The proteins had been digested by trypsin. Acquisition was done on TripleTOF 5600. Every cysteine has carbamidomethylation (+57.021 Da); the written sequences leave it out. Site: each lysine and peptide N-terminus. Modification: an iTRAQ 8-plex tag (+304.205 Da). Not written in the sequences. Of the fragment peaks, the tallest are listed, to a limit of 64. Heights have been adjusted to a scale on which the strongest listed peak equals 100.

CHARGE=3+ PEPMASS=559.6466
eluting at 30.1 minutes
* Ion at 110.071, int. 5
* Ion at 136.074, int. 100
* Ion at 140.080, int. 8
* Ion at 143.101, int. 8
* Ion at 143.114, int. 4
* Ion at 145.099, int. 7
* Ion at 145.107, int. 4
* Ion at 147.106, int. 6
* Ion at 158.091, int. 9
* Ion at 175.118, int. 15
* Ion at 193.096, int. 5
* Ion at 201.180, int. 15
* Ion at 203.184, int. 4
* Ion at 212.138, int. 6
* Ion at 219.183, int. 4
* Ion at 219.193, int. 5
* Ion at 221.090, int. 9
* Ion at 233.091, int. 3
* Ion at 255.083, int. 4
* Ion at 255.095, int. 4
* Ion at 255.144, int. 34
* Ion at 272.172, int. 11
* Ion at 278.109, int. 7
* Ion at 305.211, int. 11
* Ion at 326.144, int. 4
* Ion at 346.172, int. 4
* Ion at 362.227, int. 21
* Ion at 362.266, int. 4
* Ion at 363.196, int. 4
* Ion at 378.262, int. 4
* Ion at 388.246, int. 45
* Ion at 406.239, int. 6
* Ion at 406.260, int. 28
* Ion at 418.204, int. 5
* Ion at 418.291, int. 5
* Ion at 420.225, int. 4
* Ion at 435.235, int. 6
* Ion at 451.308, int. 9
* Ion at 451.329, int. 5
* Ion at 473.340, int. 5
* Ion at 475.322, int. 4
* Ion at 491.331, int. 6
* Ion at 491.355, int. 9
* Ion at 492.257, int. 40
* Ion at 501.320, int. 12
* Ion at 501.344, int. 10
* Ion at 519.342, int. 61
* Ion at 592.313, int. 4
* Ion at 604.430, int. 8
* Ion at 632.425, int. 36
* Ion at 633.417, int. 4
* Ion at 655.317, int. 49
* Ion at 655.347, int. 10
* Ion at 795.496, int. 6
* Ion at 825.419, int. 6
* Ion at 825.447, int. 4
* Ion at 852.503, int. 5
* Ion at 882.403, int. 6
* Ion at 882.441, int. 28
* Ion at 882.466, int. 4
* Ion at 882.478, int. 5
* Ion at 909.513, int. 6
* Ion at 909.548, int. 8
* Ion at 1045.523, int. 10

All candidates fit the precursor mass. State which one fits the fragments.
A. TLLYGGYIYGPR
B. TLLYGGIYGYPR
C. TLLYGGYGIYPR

B, that is, TLLYGGIYGYPR. For the b and y ions, the match counts are 12 for A, 14 for B and 12 for C.

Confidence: confident, 99%
Peak labels:
175.12 y1
272.17 y2
435.24 y3
492.26 y4
655.32 y5
825.42 y7
882.44 y8
1045.52 y9
406.26 b1
519.34 b2
632.43 b3
795.50 b4
852.50 b5
909.55 b6
158.09 y1-NH3
255.14 y2-NH3
418.20 y3-NH3
501.34 b2-H2O
378.26 a1
491.36 a2
604.43 a3
193.10 int YG-CO
221.09 int YG
136.07 imm Y
305.21 intact tag